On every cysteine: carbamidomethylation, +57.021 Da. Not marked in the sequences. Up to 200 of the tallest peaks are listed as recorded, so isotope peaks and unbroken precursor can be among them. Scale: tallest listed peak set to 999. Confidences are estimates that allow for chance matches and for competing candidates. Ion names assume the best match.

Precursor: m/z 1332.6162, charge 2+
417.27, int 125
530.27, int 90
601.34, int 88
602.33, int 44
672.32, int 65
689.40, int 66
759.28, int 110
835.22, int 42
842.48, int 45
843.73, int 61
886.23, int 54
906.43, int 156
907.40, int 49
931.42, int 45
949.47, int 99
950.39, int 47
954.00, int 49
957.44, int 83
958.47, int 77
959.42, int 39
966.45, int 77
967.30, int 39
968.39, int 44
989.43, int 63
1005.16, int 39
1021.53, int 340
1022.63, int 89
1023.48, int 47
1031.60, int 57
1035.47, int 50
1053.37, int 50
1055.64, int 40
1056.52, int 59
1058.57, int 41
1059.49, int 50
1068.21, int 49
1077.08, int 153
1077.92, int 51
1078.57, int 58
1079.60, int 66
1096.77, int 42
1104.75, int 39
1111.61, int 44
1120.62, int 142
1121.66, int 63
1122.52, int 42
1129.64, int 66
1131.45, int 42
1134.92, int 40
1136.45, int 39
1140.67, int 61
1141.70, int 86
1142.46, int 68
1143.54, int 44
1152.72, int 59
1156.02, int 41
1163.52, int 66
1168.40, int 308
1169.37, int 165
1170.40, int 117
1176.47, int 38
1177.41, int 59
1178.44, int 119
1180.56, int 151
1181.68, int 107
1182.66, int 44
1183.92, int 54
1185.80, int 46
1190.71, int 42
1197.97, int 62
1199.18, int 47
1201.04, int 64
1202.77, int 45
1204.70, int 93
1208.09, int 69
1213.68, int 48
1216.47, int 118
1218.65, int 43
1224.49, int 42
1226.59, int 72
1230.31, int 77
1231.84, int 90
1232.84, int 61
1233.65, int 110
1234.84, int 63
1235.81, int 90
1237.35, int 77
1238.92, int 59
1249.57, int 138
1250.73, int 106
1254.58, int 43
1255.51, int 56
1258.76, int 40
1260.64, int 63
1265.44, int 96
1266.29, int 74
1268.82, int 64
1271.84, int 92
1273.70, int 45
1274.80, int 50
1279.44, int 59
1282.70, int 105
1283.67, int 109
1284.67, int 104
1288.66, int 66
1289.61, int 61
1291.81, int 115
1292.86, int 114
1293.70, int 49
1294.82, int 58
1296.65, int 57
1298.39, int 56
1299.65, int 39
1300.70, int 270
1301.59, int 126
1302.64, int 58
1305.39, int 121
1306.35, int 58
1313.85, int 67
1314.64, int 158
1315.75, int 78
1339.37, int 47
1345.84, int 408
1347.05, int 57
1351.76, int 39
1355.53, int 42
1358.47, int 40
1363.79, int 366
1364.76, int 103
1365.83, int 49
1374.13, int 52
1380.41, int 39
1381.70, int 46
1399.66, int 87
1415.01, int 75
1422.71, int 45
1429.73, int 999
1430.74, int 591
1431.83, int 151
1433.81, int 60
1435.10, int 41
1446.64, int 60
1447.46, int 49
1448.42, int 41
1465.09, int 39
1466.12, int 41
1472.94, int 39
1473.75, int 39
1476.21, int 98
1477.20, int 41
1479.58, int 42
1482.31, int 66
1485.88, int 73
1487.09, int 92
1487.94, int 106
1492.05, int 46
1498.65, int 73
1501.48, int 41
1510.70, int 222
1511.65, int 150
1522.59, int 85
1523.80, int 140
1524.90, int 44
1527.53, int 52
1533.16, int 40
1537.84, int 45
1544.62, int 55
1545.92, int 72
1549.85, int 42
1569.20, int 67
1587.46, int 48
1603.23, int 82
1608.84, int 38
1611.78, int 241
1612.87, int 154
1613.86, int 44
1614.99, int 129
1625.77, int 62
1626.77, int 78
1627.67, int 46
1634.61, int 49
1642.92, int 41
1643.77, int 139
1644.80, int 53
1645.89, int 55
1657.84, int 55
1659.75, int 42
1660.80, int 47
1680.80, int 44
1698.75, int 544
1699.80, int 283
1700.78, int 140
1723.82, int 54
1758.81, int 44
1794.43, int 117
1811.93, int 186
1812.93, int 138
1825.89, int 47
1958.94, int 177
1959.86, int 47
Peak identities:
- 417.27: y3
- 530.27: y4
- 601.34: y5
- 1021.53: y9
- 1120.62: y10
- 1249.57: y11
- 1363.79: y12
- 1510.70: y13
- 1611.78: y14
- 1698.75: y15
- 1811.93: y16
- 1958.94: y17
- 1204.70: y21^2+
- 966.45: b9
- 1544.62: b14
- 1643.77: b15
- 1758.81: b16
- 1680.80: y15-H2O
- 689.40: b7-NH3
- 949.47: b9-NH3
- 1035.47: b10-H2O
- 1136.45: b11-H2O
- 1283.67: b12-H2O
- 1625.77: b15-H2O
- 1626.77: b15-NH3
- 906.43: y8 or y16^2+
- 602.33: y5 M+1
- 950.39: b9-NH3 M+1
- 967.30: b9 M+1
- 1022.63: y9 M+1
- 1121.66: y10 M+1
- 1250.73: y11 M+1
- 1284.67: b12-H2O M+1
- 1364.76: y12 M+1
- 1511.65: y13 M+1
- 1612.87: y14 M+1
- 1627.67: b15-NH3 M+1
- 1644.80: b15 M+1
- 1699.80: y15 M+1
- 1812.93: y16 M+1
- 1959.86: y17 M+1
Proposed peptides:
1) GAQNTYAM(+15.99)LSTFNEVDM(+15.99)SAAIELR - very high
Modifications: oxidation on M8 and oxidation on M17
Elemental formula: C112H178N30O41S2
Theoretical neutral mass: 2663.2207 Da
Cleavages seen: 14 of 23
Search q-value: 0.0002
Precursor neutral mass: 2663.218 Da

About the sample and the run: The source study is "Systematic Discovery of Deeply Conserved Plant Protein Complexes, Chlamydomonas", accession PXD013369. Taxonomy: Chlamydomonas reinhardtii. Sample details: run type: fraction series; strain: UTEX 2337 (cell wall-less); material: whole cells; extract: nuclear extract (CelLytic PN kit); method: size exclusion fractionation (BioSep-SEC-s4000), Orbitrap Fusion; fraction: 14. Protease for the digest: trypsin. Expect fragment mass errors of up to 0.5 m/z.